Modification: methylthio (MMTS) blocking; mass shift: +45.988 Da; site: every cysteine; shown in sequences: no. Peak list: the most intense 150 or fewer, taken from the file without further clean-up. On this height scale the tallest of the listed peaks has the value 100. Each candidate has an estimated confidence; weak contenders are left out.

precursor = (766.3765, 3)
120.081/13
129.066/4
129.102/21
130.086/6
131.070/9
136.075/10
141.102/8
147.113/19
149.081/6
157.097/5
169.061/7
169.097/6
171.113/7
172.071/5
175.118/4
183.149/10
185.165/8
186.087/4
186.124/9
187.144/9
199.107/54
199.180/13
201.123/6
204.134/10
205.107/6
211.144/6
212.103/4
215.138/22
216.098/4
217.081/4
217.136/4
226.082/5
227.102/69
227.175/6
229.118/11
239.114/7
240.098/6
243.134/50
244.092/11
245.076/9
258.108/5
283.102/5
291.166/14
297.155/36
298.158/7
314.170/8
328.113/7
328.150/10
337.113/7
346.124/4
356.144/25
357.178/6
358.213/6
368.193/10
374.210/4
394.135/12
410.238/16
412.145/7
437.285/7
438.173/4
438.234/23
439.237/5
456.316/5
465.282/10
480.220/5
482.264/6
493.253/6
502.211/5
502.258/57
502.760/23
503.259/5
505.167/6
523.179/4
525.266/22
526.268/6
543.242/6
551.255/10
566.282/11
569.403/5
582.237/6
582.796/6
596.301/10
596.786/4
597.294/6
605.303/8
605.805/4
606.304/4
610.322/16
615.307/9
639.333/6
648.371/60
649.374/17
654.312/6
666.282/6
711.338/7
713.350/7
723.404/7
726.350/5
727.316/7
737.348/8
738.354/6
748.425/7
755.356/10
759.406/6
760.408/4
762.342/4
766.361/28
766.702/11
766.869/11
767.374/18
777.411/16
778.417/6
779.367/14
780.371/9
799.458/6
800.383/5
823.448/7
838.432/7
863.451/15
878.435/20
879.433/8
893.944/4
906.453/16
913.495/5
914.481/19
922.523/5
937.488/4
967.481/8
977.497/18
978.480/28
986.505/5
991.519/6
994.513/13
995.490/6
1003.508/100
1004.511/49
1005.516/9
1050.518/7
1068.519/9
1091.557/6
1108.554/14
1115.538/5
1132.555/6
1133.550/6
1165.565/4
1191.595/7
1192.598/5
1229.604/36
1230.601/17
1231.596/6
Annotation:
147.113  y1 +K
204.134  y2 +G
291.166  y3 +S
438.234  y4 +F
648.371  y6 +PI
777.411  y7 +E
906.453  y8 +E
1003.508  y9 +P
502.258  y9²⁺
1132.555  y10 +E
1229.604  y11 +P
615.307  y11²⁺
243.134  b2 +IE
314.170  b3 +A
482.264  b5 +PA
610.322  b6 +Q
723.404  b7 +L
838.432  b8 +D
967.481  b9 +E
1068.519  b10 +T
1165.565  b11 +P
129.102  y1-H2O
130.086  y1-NH3
186.124  y2-H2O
759.406  y7-H2O
493.253  y9-H2O²⁺
1050.518  b10-H2O
215.138  a2
141.102  int(AP-CO)
169.097  int(AP)
171.113  int(TP-CO)
183.149  int(PI-CO)
199.107  int(TP)
201.123  int(LD-CO)
211.144  int(PI)
217.081  int(DE-CO)
227.102  int(PE)
229.118  int(LD)
245.076  int(DE)
297.155  int(PAQ)
328.113  int(DET-H2O)
328.150  int(ETP)
346.124  int(DET)
356.144  int(EPE)
357.178  int(QLD)
358.213  int(PIF)
368.193  int(APAQ)
410.238  int(PAQL)
525.266  int(PAQLD)
566.282  int(PEEPI)
582.237  int(PEPEE)
654.312  int(PAQLDE)
713.350  int(PEEPIF)
120.081  imm(F)
298.158  int(PAQ)+i
439.237  y4+i
502.760  y9²⁺+i
503.259  y9²⁺+2i
526.268  int(PAQLD)+i
649.374  y6+i
760.408  y7-H2O+i
778.417  y7+i
1004.511  y9+i
1005.516  y9+2i
1133.550  y10+i
1230.601  y11+i
1231.596  y11+2i
Rank 1: IEAPAQLDETPEPEEPIFSGK [99%]
PTMs: none; Chemical formula: C102H157N23O37; Monoisotopic mass: 2296.1111 Da; Share of listed intensity explained: 62%; Cleavages seen: 17 of 20; Measured neutral mass: 2296.108 Da; Peptide ends: one end was not made by the enzyme; Order not shown by the fragments: I1-E2, P4-A5, P16-I17

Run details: The sample is from Marchantia polymorpha. Proteins were proteolysed with trypsin. Setup: Orbitrap Exploris 480, HCD.